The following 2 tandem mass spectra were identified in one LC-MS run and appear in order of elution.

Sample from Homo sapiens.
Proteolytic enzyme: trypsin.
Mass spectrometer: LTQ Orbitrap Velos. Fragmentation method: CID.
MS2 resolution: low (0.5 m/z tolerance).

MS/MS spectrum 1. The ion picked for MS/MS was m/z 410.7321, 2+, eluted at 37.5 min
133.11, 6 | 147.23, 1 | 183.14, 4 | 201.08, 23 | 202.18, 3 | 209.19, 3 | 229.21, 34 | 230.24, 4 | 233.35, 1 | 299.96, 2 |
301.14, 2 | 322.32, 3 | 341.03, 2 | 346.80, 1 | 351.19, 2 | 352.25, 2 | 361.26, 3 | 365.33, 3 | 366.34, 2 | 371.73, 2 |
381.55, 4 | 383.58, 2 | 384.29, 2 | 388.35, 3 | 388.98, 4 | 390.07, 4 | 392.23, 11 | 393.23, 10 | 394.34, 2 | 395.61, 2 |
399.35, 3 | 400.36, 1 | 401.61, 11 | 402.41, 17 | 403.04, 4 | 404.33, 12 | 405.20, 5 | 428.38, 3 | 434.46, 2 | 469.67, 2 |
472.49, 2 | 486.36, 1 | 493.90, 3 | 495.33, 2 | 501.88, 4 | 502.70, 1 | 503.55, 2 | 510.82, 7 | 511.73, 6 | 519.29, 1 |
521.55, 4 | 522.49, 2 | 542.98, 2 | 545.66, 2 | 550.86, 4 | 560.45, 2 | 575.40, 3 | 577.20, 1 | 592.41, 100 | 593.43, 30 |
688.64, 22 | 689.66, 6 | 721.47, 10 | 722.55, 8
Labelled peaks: 133.11 -> y1; 201.08 -> a2; 229.21 -> b2; 361.26 -> y6^2; 401.61 -> p-H2O^2; 428.38 -> b4; 592.41 -> y5; 593.43 -> y5 iso1; 688.64 -> b6; 689.66 -> b6 iso1; 721.47 -> y6
Potential peptides:
* VEAKFIN (confidence 98%)
Modifications: none; Mass error: +0.7 ppm; Protein: Nucleophosmin (NPM1, P06748); Location: 264-270; Taxon: Homo sapiens; Specificity: one end was not made by the enzyme

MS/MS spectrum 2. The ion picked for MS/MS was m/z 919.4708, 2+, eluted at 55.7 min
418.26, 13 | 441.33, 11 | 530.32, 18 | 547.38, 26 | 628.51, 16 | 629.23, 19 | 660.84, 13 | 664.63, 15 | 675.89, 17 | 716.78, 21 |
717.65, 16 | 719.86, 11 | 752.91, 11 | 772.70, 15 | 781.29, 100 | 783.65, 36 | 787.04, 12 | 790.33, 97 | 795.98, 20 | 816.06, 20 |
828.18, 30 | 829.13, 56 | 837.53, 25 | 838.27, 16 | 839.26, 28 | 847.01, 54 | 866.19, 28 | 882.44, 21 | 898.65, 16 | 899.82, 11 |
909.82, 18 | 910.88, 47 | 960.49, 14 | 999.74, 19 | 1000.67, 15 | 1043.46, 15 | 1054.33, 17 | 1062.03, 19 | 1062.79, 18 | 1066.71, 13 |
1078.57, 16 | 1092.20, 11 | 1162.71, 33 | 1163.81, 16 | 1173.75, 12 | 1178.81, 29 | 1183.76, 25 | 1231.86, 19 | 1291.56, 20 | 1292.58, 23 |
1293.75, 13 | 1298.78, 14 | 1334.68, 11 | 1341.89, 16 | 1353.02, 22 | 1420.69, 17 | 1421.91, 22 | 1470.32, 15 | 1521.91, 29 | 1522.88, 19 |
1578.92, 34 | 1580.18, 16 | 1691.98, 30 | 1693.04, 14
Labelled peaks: 418.26 -> y4; 530.32 -> y5-NH3; 547.38 -> y5; 783.65 -> b7; 790.33 -> b14^2; 898.65 -> b8; 899.82 -> b8 iso1; 910.88 -> p-H2O^2; 999.74 -> b9; 1000.67 -> b9 iso1; 1162.71 -> b10; 1163.81 -> b10 iso1; 1183.76 -> y10; 1298.78 -> y11; 1420.69 -> b12; 1521.91 -> b13; 1522.88 -> b13 iso1; 1578.92 -> b14; 1691.98 -> b15; 1693.04 -> b15 iso1
Potential peptides:
* LILSLDKDTYEETGLQ (confidence 99%)
Modifications: none; Mass error: -4.7 ppm; Protein: Ribonuclease P protein subunit p40 (RPP40, O75818); Location: 115-130; Taxon: Homo sapiens; Specificity: one end was not made by the enzyme